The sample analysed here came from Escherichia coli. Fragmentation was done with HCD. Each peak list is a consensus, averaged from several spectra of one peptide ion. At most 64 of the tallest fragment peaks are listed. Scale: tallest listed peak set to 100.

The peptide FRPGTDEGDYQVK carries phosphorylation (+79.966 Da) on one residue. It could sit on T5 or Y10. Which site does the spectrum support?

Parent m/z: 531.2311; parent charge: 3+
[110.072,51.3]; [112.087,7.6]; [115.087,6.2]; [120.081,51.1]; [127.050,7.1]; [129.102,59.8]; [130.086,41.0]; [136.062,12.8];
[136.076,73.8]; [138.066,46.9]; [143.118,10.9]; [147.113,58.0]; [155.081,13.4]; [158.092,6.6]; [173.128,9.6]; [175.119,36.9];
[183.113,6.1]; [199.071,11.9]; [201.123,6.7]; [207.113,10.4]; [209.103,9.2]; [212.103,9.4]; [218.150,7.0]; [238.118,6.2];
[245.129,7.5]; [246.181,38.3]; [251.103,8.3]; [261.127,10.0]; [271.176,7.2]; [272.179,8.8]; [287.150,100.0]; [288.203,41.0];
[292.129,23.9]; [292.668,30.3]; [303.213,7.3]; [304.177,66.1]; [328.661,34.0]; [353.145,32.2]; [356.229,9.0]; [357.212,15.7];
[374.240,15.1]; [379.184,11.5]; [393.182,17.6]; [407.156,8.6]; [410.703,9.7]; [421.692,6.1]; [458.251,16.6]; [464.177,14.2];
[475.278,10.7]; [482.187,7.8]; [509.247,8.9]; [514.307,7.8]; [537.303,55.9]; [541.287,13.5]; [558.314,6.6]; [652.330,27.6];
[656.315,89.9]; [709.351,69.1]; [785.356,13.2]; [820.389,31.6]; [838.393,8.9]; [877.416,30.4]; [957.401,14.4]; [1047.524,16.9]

Looking at y4 at 537.303, y5 at 652.330 and y6 at 709.351, the match is with T5, not with Y10. The residue carrying it is T5: FRPGT[Phospho]DEGDYQVK.

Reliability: 99%
Fragment ions:
112.09  immonium R-17
120.08  immonium F
129.10  y1-18
130.09  y1-17
136.08  immonium Y
147.11  y1
155.08  internal-PG
246.18  y2
287.15  b2-17
292.13  internal-YQ
304.18  b2
328.66  b6-98^2
356.23  y3-18
357.21  y3-17
374.24  y3
393.18  b7-98^2
407.16  internal-DYQ
421.69  b8-98^2
458.25  b4
464.18  internal-GDYQ
537.30  y4
541.29  b5-98
652.33  y5
656.32  b6-98
709.35  y6
785.36  b7-98
820.39  y7-18
838.39  y7
957.40  b9-98